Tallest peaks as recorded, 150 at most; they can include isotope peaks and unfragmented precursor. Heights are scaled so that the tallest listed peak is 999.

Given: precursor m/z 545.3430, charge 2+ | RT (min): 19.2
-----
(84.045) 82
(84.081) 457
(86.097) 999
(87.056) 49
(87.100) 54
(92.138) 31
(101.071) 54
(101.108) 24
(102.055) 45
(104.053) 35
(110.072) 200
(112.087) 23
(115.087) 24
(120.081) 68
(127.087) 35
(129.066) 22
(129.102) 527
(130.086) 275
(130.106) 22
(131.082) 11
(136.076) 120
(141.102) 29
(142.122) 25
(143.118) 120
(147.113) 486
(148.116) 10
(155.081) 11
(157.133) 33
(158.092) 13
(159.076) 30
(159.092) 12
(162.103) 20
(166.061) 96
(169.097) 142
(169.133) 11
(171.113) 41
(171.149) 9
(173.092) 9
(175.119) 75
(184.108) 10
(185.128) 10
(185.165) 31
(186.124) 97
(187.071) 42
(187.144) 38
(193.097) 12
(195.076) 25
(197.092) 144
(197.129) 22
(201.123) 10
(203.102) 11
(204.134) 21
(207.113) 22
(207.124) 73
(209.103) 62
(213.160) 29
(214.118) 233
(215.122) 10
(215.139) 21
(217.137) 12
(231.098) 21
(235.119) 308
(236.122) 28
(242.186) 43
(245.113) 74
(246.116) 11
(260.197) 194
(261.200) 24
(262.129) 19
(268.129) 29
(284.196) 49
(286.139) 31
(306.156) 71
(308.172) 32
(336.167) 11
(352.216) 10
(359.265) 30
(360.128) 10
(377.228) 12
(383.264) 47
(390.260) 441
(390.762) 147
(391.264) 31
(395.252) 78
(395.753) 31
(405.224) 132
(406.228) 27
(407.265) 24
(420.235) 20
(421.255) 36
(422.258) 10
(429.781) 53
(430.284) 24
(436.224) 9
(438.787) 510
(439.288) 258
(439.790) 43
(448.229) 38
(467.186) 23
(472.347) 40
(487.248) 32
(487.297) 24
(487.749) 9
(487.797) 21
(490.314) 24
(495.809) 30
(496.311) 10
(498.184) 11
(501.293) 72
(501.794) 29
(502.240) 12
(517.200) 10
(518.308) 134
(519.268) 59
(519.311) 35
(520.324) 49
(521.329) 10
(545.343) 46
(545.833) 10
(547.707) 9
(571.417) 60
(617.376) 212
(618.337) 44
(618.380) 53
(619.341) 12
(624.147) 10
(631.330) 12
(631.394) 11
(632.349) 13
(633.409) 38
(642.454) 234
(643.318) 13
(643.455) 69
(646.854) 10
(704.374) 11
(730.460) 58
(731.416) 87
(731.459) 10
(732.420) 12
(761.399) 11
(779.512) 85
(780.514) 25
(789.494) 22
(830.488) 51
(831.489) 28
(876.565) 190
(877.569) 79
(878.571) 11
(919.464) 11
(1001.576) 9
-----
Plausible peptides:
1. VNPHAVIVIK	firm
Molecular formula: C51H88N14O12
Mass error: +0.8 ppm
Share of listed intensity explained: 78%
Bonds covered: 9 of 9
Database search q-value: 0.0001
Precursor neutral mass: 1088.671 Da
Peak labels:
imm K-NH3: 84.081
imm L/I: 86.097
imm N: 87.056
imm L/I+i: 87.100
imm K: 101.108
imm H: 110.072
y1-H2O: 129.102
y1-NH3: 130.086
y1-H2O+i: 130.106
internal AV-CO: 143.118
y1: 147.113
y1+i: 148.116
internal AV: 171.113
internal VI-CO: 185.165
a2: 186.124
b2-NH3: 197.092
internal PH-CO: 207.124
internal HA: 209.103
internal VI: 213.160
b2: 214.118
b2+i: 215.122
internal PH: 235.119
internal PH+i: 236.122
y2-H2O: 242.186
y2: 260.197
y2+i: 261.200
internal AVI: 284.196
internal PHA: 306.156
internal HAV: 308.172
y3: 359.265
internal AVIV: 383.264
y7²⁺: 390.260
y7²⁺+i: 390.762
y7²⁺+2i: 391.264
internal PHAV: 405.224
internal PHAV+i: 406.228
a4: 420.235
internal HAVI: 421.255
internal HAVI+i: 422.258
y8²⁺: 438.787
y8²⁺+i: 439.288
y8²⁺+2i: 439.790
b4: 448.229
y4: 472.347
y9-NH3²⁺: 487.297
y9-NH3²⁺+i: 487.797
y9²⁺: 495.809
y9²⁺+i: 496.311
b5-NH3: 502.240
internal PHAVI: 518.308
b5: 519.268
internal PHAVI+i: 519.311
p²⁺: 545.343
y5: 571.417
internal PHAVIV: 617.376
b6: 618.337
internal PHAVIV+i: 618.380
b6+i: 619.341
y6: 642.454
y6+i: 643.455
b7: 731.416
b7+i: 732.420
y7: 779.512
y7+i: 780.514
b8: 830.488
b8+i: 831.489
y8: 876.565
y8+i: 877.569
y8+2i: 878.571

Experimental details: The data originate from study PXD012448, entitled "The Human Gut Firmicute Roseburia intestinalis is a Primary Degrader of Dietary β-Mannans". Origin (species): Roseburia intestinalis L1-82. Mid-exponential cultures; bead-beating lysis, TCA precipitation, SDS-PAGE cut into five slices, in-gel tryptic digestion, C18 ZipTip desalting; nanoLC-MS/MS on Q Exactive; MaxQuant label-free quantification. Conditions of this sample: strain: L1-82; genome: PRJNA30005; medium: YCFA with 0.5% glucose; time: mid-exponential phase. Protein digestion was performed with trypsin. Which instrument and fragmentation? Q Exactive and HCD.